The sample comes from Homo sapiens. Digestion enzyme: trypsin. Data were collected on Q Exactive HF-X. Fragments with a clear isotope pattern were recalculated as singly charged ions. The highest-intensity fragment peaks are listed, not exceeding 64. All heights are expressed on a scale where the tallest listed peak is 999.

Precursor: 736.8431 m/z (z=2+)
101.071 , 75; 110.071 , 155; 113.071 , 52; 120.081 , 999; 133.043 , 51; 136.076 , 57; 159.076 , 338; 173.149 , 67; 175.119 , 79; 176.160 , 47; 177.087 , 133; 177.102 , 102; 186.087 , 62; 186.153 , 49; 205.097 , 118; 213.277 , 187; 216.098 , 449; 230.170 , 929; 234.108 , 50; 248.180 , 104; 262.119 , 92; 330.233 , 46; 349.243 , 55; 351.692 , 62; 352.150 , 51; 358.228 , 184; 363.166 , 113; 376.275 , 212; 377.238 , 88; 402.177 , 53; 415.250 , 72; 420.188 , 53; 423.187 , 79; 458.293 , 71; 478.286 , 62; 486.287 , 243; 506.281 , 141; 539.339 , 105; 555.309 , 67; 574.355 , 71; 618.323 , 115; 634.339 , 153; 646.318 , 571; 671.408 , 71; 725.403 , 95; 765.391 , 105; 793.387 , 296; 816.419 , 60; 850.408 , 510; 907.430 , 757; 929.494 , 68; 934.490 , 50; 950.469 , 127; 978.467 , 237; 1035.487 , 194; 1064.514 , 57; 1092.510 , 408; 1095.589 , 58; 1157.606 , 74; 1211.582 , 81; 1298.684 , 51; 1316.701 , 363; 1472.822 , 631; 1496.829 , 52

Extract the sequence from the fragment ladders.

A neutral mass of 1471.672 Da follows from the precursor at m/z 736.8431 with charge 2+.

Take a proton (1.007) as the start and read the b series from the N-terminus:
b1 358.228: +357.221 = Q with the terminal +229.16
b2 415.250: +57.022 = G
b3 486.287: +71.037 = A
b4 646.318: +160.031 = C(+57.02)
b5 793.387: +147.069 = F
b6 850.408: +57.021 = G
b7 907.430: +57.022 = G
b8 978.467: +71.037 = A
b9 1035.487: +57.020 = G
b10 1092.510: +57.023 = G
Taking water and the last b ion from MH+ leaves 362.16 = a gap of unknown composition

Putting the steps together: [TMT6plex]-QGAC[Carbamidomethyl]FGGAGG[362.16 Da]. This is not a full sequence.

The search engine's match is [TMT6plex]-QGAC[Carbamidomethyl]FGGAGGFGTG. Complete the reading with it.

The gap of 362.16 is FGTG, calculated 362.159.
Whole peptide: calculated 1471.672 Da, measured 1471.672.

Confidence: very strong
Assigned peaks:
- 120.081: Imm-F
- 230.170: whole tag
- 907.430: b7
- 646.318: b4
- 850.408: b6
- 216.098: y3-H2O
- 1092.510: b10
- 159.076: y2-H2O
- 793.387: b5
- 486.287: b3
- 978.467: b8
- 1035.487: b9
- 358.228: b1
- 177.087: y2
- 950.469: a8
- 205.097: internal-FG
- 618.323: a4
- 363.166: y4-H2O
- 765.391: a5
- 177.102: internal-FG-CO
- 262.119: internal-FGG
- 101.071: Imm-Q
- 415.250: b2
- 458.293: a3
- 186.087: internal-GGA
- 1064.514: a10
- 420.188: y5-H2O
- 133.043: Imm-C(cam)
- 234.108: y3
- 330.233: a1